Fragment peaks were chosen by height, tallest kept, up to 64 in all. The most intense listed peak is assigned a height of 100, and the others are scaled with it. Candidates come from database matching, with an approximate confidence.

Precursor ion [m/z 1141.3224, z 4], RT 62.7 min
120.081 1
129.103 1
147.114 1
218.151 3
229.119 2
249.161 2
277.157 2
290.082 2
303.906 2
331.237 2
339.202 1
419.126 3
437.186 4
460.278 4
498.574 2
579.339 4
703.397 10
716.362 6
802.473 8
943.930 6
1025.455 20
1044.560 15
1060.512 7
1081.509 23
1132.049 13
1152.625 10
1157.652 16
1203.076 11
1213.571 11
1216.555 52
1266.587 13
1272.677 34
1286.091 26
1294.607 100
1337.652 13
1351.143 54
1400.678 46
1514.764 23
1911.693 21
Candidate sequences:
1) IYC[+57.0215]EETGDNKW[+31.9898]AALLDHLVGNVGIVFTNQDLNQVKDEIAK (0.30)
Measured neutral mass: 4561.260 Da
Peak annotations:
mz,ion
120.081,Imm-F
129.103,y1-H2O
147.114,y1
218.151,y2
229.119,int(LD)
249.161,a2
277.157,b2
290.082,int(C[+57.0215]E)
331.237,y3
419.126,int(C[+57.0215]EE)
437.186,b3
460.278,y4
579.339,y10 2+
703.397,y6
802.473,y7
1044.560,y9
1081.509,b18 2+
1157.652,y10
1216.555,b21 2+
1272.677,y11
1286.091,b23-NH3 2+
1294.607,b23 2+
1351.143,b24 2+
1400.678,b25 2+
1514.764,y13

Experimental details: Source species: Polytomella sp. SAG 198.80. Sample conditions: strain: SAG 198.80; material: cells; medium: HAP medium with acetate (1 gC/L); time: exponential growth phase. The sample was digested using trypsin. Instrument used: Q Exactive HF.